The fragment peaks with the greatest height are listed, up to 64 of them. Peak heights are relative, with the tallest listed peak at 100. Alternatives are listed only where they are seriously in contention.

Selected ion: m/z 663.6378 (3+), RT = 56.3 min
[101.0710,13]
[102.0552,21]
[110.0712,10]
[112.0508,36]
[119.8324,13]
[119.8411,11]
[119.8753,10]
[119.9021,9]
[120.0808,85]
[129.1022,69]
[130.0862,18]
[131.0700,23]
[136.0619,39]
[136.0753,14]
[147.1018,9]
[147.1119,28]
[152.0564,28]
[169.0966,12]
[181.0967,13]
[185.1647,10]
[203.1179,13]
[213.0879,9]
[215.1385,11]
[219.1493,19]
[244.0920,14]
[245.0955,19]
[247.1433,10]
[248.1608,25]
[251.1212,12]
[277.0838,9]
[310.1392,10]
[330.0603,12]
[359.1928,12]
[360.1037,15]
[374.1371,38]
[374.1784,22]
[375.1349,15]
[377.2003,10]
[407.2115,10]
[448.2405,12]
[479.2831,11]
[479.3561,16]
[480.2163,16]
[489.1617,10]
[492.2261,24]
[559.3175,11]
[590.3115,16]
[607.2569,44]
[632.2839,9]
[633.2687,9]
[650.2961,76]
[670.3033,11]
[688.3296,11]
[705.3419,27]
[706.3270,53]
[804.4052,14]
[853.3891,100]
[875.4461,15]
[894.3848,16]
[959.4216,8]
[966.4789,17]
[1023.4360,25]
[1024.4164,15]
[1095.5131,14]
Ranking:
1) KFMQDPM[+15.9949]EIFVDDETK, 0.99
Calculated mass: 1987.8907 Da
Bond coverage: 12 of 15
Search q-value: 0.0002
From protein: Spliceosome RNA helicase DDX39B (DDX39B, Q13838)
Residues: 241-256
Species: Homo sapiens
Precursor neutral mass: 1987.892 Da
Fragment annotation:
immonium Q: 101.0710
immonium E: 102.0552
immonium F: 120.0808
y1-H2O: 129.1022
y1-NH3: 130.0862
y1: 147.1119
int. DP: 213.0879
int. FV-CO: 219.1493
int. QD: 244.0920
int. PM[+15.9949]: 245.0955
int. FV: 247.1433
y2: 248.1608
int. M[+15.9949]E: 277.0838
y3-H2O: 359.1928
int. DDE: 360.1037
int. PM[+15.9949]E: 374.1371
b6 2+: 374.1784
int. MQD: 375.1349
y3: 377.2003
b3: 407.2115
int. DPM[+15.9949]E: 489.1617
y4: 492.2261
y5: 607.2569
b5-H2O: 632.2839
b5-NH3: 633.2687
b5: 650.2961
y11 2+: 670.3033
y6: 706.3270
y7: 853.3891
b7: 894.3848
y8: 966.4789
b8: 1023.4360
y9: 1095.5131

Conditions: The sample was sourced from Homo sapiens. Recorded for this sample: extract: RIME chromatin immunoprecipitation. Peptides were generated by digestion with trypsin. The fragmentation method was HCD, and the measurements were made on Q Exactive.